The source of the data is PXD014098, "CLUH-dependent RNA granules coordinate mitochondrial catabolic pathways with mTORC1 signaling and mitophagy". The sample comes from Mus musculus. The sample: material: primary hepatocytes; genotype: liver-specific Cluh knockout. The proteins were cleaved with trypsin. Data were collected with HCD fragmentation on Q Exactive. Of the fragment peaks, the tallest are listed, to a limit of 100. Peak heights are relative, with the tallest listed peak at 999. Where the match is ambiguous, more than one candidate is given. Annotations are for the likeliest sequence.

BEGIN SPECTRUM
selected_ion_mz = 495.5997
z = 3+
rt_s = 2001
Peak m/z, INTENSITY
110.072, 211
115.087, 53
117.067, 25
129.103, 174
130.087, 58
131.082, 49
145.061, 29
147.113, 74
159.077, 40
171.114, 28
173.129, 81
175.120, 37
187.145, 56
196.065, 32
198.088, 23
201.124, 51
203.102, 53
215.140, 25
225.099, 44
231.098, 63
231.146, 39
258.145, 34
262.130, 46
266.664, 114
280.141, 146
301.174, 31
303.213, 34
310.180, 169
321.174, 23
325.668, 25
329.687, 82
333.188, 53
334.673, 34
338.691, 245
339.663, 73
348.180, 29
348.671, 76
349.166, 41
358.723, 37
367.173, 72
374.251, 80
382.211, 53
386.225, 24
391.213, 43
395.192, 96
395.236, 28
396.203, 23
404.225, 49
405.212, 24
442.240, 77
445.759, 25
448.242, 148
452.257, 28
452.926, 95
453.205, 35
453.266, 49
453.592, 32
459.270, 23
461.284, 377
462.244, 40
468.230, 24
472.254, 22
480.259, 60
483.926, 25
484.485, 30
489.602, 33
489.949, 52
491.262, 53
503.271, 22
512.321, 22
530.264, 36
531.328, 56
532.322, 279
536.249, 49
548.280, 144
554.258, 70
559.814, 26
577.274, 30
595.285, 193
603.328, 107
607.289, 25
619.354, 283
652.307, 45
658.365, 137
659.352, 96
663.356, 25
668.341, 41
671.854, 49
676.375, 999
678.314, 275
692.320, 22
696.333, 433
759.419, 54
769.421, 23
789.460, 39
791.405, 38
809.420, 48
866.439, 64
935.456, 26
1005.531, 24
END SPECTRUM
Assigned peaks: 147.113 [y1 +K]; 303.213 [y2 +R]; 374.251 [y3 +A]; 461.284 [y4 +S]; 231.146 [y4^2]; 532.322 [y5 +A]; 266.664 [y5^2]; 619.354 [y6 +S]; 310.180 [y6^2]; 676.375 [y7 +G]; 338.691 [y7^2]; 789.460 [y8 +L]; 395.236 [y8^2]; 445.759 [y9^2 +T]; 1005.531 [y10 +D]; 503.271 [y10^2]; 559.814 [y11^2 +I]; 603.328 [y12^2 +S]; 671.854 [y13^2 +H]; 448.242 [y13^3]; 280.141 [b3 +AAH]; 367.173 [b4 +S]; 480.259 [b5 +I]; 595.285 [b6 +D]; 696.333 [b7 +T]; 348.671 [b7^2]; 809.420 [b8 +L]; 405.212 [b8^2]; 866.439 [b9 +G]; 129.103 [y1-18]; 130.087 [y1-17]; 301.174 [y6-18^2]; 658.365 [y7-18]; 659.352 [y7-17]; 329.687 [y7-18^2]; 386.225 [y8-18^2]; 262.130 [b3-18]; 349.166 [b4-18]; 462.244 [b5-18]; 577.274 [b6-18]; 339.663 [b7-18^2]; 791.405 [b8-18]; 396.203 [b8-18^2]; 935.456 [b10-18]; 468.230 [b10-18^2]; 115.087 [a2]; 668.341 [a7]; 117.067 [internal GS-28]; 131.082 [internal SA-28]; 145.061 [internal GS]; 159.077 [internal SA]; 171.114 [internal LG]; 173.129 [internal SI-28]; 187.145 [internal TL-28]; 201.124 [internal SI]; 215.140 [internal TL]; 225.099 [internal HS]; 258.145 [internal LGS]; 110.072 [imm(H)]
Sequence: AAHSIDTLGSASARK (prob. 99%)
Chemical formula: C61H105N21O22
Precursor error: +2.0 ppm
Share of listed intensity explained: 74%
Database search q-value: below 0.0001
Taxon: Mus musculus
Neutral mass: 1483.777 Da
Residues the ladder does not order: none